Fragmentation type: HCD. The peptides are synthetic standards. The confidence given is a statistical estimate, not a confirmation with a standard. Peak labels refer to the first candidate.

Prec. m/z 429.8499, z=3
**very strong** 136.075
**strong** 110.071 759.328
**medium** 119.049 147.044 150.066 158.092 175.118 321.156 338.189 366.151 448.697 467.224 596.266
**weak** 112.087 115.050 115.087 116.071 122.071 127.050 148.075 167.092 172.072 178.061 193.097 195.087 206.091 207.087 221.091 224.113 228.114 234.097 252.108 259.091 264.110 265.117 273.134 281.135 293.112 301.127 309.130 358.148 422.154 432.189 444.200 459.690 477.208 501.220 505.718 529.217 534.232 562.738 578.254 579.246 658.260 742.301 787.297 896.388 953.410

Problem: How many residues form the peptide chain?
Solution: 11 residues long.

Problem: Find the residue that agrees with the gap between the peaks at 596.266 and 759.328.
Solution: Delta = 163.062; match: tyrosine (Y) (residue mass 163.063).

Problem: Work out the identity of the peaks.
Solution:
136.075	immonium Y
759.328	y5
110.071	immonium H
596.266	y4
175.118	y1
467.224	y3
448.697	y6++
158.092	y1-NH3
321.156	y2-NH3
195.087	internal-GH
167.092	internal-GH-CO
273.134	internal-HY-CO
293.112	internal-YE
501.220	a6
252.108	internal-GGH
265.117	internal-YE-CO
422.154	internal-YEE
301.127	internal-HY
309.130	internal-GGGH
896.388	y6
193.097	a2
562.738	y10++
529.217	b6
115.050	internal-GG
578.254	y4-H2O
742.301	y5-NH3
172.072	internal-GGG
534.232	y9++
221.091	b2
358.148	internal-GHY
259.091	internal-EE
112.087	immonium R-NH3
505.718	y8++
953.410	y7
477.208	y7++

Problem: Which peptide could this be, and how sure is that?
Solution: YGGGGHYEEYR (near certain, 99%)

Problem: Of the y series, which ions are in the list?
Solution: y1, y3, y4, y5, y6, y7, y8, y9 and y10.

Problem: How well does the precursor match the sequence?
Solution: The calculated m/z is 429.8511, so the error is -2.9 ppm.

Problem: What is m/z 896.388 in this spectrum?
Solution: Ion y6 is the peak at m/z 896.388: the last 6 residues (HYEEYR), charge 1+.